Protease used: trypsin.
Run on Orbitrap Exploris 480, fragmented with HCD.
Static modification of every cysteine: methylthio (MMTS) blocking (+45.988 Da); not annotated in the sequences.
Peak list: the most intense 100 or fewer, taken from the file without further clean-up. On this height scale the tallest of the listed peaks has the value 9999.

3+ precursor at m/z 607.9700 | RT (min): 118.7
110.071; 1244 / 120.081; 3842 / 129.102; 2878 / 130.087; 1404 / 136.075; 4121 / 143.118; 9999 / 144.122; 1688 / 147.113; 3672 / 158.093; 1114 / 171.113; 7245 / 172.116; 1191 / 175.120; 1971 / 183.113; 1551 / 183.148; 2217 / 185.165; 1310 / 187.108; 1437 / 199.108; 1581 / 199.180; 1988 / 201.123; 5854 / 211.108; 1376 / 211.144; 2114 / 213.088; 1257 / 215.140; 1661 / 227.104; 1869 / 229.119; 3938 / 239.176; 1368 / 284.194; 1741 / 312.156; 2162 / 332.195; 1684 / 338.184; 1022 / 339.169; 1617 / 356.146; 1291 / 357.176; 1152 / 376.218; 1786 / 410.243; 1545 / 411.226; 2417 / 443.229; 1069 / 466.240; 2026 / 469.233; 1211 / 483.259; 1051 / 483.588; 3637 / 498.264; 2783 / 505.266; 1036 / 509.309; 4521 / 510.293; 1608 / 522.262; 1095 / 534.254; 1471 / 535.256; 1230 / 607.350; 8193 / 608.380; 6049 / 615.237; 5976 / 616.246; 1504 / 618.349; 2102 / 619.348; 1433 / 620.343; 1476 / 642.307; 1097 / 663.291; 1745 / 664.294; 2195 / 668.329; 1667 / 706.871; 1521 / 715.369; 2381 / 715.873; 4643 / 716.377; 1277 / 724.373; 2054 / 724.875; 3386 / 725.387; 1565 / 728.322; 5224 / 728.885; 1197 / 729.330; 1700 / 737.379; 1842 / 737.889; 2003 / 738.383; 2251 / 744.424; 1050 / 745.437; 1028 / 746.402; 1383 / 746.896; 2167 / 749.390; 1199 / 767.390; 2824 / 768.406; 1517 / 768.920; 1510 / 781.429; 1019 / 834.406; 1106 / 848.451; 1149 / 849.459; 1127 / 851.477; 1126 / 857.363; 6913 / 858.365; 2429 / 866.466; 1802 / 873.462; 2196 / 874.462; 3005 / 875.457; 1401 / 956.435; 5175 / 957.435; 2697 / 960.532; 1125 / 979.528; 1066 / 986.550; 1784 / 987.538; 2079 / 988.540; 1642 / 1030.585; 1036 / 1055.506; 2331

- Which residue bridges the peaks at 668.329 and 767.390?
  Subtraction gives 99.061, which matches the residue mass of valine (V) (99.068).

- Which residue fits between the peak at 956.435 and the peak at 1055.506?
  The spacing comes out at 99.071. That corresponds to valine (V), residue mass 99.068.

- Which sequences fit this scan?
  * EVQPDVVVVELCQYR (almost certain, 99%)

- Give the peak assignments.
  136.075: immonium Y
158.093: y1-NH3
175.120: y1
201.123: a2
211.108: b2-H2O
229.119: b2
312.156: int. PDV
338.184: y2
339.169: b3-H2O
356.146: y5-NH3++
357.176: b3
411.226: int. PDVV
466.240: y3
510.293: int. PDVVV
615.237: y4
616.246: y4 13C
668.329: b6
724.373: y12-H2O++
724.875: y12-H2O++ 13C
728.322: y5
729.330: y5 13C
749.390: b7-H2O
767.390: b7
848.451: b8-H2O
849.459: b8-H2O 13C
857.363: y6
858.365: y6 13C
866.466: b8
956.435: y7
957.435: y7 13C
1055.506: y8

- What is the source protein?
  TraB domain containing (Trabd, A0ABK0M1Y9), residues 128 to 142.

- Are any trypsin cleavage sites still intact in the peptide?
  No missed cleavages.

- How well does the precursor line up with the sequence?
  The theoretical value, m/z 607.9673, yields a relative error of +4.4 ppm.

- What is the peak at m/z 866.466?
  The ion b8 gives the peak at m/z 866.466; it corresponds to the first 8 residues (EVQPDVVV), charge 1+.